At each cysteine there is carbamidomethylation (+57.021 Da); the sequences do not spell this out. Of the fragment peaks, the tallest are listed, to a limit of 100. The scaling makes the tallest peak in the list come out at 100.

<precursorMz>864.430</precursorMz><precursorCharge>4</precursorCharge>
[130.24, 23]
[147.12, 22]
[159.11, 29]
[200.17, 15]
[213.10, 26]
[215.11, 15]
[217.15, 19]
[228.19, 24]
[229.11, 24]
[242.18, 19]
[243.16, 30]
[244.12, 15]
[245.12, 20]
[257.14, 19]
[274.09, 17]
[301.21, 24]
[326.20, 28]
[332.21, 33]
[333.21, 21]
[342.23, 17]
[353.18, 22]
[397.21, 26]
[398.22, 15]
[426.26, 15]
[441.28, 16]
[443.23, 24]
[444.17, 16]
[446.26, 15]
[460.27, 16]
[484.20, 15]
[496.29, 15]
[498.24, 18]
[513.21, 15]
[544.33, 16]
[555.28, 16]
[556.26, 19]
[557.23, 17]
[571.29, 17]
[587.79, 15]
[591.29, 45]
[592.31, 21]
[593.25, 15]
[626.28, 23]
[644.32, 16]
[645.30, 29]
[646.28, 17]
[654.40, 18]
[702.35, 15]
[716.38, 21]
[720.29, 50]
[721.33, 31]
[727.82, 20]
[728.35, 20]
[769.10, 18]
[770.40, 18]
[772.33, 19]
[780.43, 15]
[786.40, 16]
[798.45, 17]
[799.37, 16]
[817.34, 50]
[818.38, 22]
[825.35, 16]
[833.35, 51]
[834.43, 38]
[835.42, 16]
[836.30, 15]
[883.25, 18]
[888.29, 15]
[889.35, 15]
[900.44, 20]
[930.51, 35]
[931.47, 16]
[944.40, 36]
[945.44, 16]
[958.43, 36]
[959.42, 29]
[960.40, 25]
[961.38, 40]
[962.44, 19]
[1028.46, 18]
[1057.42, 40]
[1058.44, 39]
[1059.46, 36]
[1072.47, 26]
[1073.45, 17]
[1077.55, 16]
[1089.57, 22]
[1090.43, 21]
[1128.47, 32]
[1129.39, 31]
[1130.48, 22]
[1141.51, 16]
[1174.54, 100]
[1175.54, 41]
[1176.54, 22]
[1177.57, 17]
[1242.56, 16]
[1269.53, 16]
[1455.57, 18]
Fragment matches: 147.12 -> y_1 | 257.14 -> y_2-H2O | 332.21 -> y_3 | 443.23 -> y_4-NH3 | 460.27 -> y_4 | 571.29 -> b_9++ | 591.29 -> y_5 | 592.31 -> y_5 M+1 | 626.28 -> b_5-H2O | 644.32 -> b_5 | 720.29 -> y_6 | 772.33 -> b_6 | 833.35 -> y_7 | 900.44 -> b_7 | 944.40 -> y_8-NH3 | 945.44 -> y_8-NH3 M+1 | 961.38 -> y_8 | 962.44 -> y_8 M+1 | 1028.46 -> b_8 | 1072.47 -> y_9-NH3 | 1073.45 -> y_9-NH3 M+1 | 1089.57 -> y_9 | 1141.51 -> b_9 | 1174.54 -> b_20-H2O++ | 1269.53 -> b_10
Candidate peptides:
1) WKEEAQQQLQAQINNLDSQLQQLEMQGQK (prob. 0.99)
Mods: none; Bonds covered: 14 of 28; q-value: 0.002; Source protein: YlqD protein (Tery_1830, Q114I8); Order not shown by the fragments: W1-A5, A11-L20, G27-Q28

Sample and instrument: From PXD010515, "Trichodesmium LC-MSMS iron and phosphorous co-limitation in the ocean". Sample source (organism): Trichodesmium erythraeum IMS101. Experimental condition: strain: IMS101. The proteins had been digested by trypsin. Instrument for these spectra: Orbitrap Fusion. Low-resolution MS/MS; allow 0.5 m/z on fragment masses.